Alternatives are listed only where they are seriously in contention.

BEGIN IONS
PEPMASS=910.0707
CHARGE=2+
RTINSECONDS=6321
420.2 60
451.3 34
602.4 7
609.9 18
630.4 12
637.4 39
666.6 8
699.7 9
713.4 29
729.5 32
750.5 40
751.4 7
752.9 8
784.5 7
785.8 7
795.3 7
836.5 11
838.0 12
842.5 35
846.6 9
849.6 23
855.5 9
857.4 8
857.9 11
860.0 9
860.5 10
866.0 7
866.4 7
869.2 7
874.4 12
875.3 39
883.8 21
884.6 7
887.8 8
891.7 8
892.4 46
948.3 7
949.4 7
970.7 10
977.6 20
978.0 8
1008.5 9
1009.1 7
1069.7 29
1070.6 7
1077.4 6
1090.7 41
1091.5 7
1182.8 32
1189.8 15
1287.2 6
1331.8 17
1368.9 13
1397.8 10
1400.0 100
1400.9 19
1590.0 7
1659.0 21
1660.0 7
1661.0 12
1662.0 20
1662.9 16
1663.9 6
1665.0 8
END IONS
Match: (+304.21)-DPLVLAGVLWK(+304.21)
Confidence in the match: 0.99
Elemental formula: C75[13C]14H145N15[15N]4O20; Calculated mass: 1818.1264 Da; Precursor error: +0.2 ppm; Matched intensity: 53%; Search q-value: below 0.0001; Protein match: DNA-directed RNA polymerase specialized sigma24 family protein (KY5_2215, A0A291Q6W4); Residues: 582-592; Species: Streptomyces formicae; Neutral mass: 1818.127 Da
Ions assigned: b1 420.2, y1 451.3, a3 602.4, b3 630.4, y2 637.4, b4 729.5, y3 750.5, y3 isotope 751.4, b5 842.5, y4 849.6, b7 970.7, y6 977.6, b8 1069.7, b8 isotope 1070.6, y7 1090.7, b9 1182.8, y8 1189.8, b10 1368.9, y10 1400.0, y10 isotope 1400.9

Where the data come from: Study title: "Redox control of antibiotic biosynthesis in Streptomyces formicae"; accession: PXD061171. Sample origin: Streptomyces formicae. Experimental condition: material: whole-cell biomass; medium: SFM agar; time: 5 days growth. Cleavage enzyme: trypsin. Mass spectrometer: Orbitrap Eclipse. Fragmentation method: CID. Fragment m/z values are accurate only to about 0.5.